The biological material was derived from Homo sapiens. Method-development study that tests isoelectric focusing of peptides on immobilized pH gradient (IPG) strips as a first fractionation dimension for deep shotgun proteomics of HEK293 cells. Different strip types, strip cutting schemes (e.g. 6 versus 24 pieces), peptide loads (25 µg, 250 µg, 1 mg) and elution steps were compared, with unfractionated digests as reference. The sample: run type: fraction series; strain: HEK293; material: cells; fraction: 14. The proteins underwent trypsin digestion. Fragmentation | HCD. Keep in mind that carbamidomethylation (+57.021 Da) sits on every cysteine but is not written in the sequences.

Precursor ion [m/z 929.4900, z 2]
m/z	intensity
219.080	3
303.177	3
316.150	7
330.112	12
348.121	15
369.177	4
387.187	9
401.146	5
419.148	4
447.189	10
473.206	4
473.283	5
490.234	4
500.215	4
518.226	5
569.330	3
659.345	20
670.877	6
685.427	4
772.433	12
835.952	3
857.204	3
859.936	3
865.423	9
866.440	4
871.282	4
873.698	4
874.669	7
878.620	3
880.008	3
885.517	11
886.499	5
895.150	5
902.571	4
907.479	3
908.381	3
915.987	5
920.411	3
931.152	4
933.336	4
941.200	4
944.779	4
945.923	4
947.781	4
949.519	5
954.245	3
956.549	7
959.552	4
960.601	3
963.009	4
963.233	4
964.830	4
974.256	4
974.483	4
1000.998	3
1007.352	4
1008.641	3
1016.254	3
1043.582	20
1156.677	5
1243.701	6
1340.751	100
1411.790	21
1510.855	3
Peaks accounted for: {"y3 +GAR": 303.177, "y5 +AV": 473.283, "y7 +GE": 659.345, "y8 +I": 772.433, "y9 +L": 885.517, "y10 +A": 956.549, "y11 +S": 1043.582, "y13 +SL": 1243.701, "y14 +P": 1340.751, "y14^2": 670.877, "y15 +A": 1411.790, "y16 +V": 1510.855, "b2 +MS": 219.080, "b3 +Q(deam)": 348.121, "b4 +V": 447.189, "b5 +A": 518.226, "b3-18": 330.112, "b5-18": 500.215, "a5": 490.234, "int SQ(deam)V": 316.150, "int SQ(deam)VA": 387.187, "int PSLSAL": 569.330}
Sequence: MSQ(deam)VAPSLSALIGEAVGAR
Confidence in the match: 99%
PTMs: deamidation on Q3 | Monoisotopic mass: 1856.9666 Da | Precursor error: -0.6 ppm | Intensity explained: 63% | Backbone bonds with an ion: 12 of 18 | Order not fixed by the main ion series: M1-S2, S7-L8, G13-E14, A15-V16, G17-R19